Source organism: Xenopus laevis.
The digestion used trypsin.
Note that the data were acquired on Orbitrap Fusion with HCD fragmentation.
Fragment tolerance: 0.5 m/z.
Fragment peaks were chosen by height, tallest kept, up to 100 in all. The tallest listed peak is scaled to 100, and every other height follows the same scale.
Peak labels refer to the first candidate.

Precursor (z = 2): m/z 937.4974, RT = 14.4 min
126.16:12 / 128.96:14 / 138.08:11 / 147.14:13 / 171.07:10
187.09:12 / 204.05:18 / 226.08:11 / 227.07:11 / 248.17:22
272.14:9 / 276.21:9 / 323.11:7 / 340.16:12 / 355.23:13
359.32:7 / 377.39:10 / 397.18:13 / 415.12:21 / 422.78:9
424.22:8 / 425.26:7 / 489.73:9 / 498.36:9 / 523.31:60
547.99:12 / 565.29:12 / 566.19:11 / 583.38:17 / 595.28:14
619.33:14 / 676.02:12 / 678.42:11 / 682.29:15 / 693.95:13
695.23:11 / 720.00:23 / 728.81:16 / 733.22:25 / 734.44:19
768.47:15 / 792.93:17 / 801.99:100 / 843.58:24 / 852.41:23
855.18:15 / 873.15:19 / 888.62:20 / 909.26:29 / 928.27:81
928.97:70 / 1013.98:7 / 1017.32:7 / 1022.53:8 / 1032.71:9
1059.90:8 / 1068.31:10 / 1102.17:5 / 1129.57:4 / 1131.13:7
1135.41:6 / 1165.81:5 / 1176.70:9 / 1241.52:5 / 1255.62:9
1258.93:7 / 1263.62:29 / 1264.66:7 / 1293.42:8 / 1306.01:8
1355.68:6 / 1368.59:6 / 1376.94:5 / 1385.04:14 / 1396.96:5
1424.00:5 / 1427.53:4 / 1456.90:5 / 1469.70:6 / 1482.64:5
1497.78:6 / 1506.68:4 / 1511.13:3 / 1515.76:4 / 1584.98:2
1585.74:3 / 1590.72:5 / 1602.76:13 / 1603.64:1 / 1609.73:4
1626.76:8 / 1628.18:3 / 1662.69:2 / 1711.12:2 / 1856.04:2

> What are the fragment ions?
801.99,y14++
928.27,prec-H2O++
1263.62,y11
843.58,y15-H2O++
852.41,y15++
248.17,y2
583.38,a6
128.96,y1-H2O
619.33,y5
147.14,y1
1602.76,y14
377.39,y3
171.07,b2
498.36,b5
1176.70,y10
1255.62,b12
272.14,b3
1626.76,b15
359.32,y3-H2O
1264.66,y11 isotope
1497.78,b14
1376.94,y12
1609.73,b15-NH3
1585.74,y14-NH3
1584.98,y14-H2O
1603.64,y14 isotope

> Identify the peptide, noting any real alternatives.
LGTPEISSADRKELETK, very high, 99%

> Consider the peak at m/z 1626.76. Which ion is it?
m/z 1626.76: b15, the first 15 residues (LGTPEISSADRKELE), charge 1+.